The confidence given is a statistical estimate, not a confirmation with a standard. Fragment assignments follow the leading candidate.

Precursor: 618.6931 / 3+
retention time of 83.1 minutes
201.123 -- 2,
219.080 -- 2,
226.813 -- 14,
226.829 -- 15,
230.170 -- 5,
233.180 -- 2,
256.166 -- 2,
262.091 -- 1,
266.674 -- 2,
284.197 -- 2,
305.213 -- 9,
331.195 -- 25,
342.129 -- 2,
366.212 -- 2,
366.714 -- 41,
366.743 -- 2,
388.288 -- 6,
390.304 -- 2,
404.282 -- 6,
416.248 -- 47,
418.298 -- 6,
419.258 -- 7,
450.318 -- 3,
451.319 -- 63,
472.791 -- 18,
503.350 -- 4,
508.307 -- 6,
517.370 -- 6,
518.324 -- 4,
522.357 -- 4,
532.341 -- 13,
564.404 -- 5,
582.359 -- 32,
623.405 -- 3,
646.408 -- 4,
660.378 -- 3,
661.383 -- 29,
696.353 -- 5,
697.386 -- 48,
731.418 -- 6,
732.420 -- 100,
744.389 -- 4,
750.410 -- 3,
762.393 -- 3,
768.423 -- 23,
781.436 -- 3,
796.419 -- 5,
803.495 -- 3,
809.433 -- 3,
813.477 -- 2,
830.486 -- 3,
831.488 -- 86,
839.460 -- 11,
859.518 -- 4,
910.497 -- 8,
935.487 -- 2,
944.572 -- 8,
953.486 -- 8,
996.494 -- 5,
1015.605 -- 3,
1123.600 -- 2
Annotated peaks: y1 +K(tmtpro) 451.319 | y2 +M 582.359 | y3 +N(deam) 697.386 | y4 +A 768.423 | y5 +A 839.460 | y6 +A 910.497 | b1 +(tmtpro)-N 419.258 | b2 +I 532.341 | b3 +E 661.383 | b4 +A 732.420 | b5 +V 831.488 | b6 +L 944.572 | b7 +A 1015.605 | y4-H2O 750.410 | b5-H2O 813.477 | a5 803.495 | LAA internal 256.166 | AVL internal 284.197 | intact tag 305.213
Candidate sequences:
- (tmtpro)-NIEAVLAAAN(deam)MK(tmtpro) | very strong, 99%
Modifications: a TMTpro tag on the N-terminus, deamidation on N10 and a TMTpro tag on K12
Precursor error: -0.2 ppm
Explained intensity: 61%
Bond coverage: 11 of 11
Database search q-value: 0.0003
Source protein: Putative translation initiation inhibitor (tdcF, Q6MM76)
Residues: 57-68
Taxon: Bdellovibrio bacteriovorus
Neutral mass: 1853.057 Da

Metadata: Digestion protease: trypsin. The mass spectrometer was Orbitrap Fusion Lumos.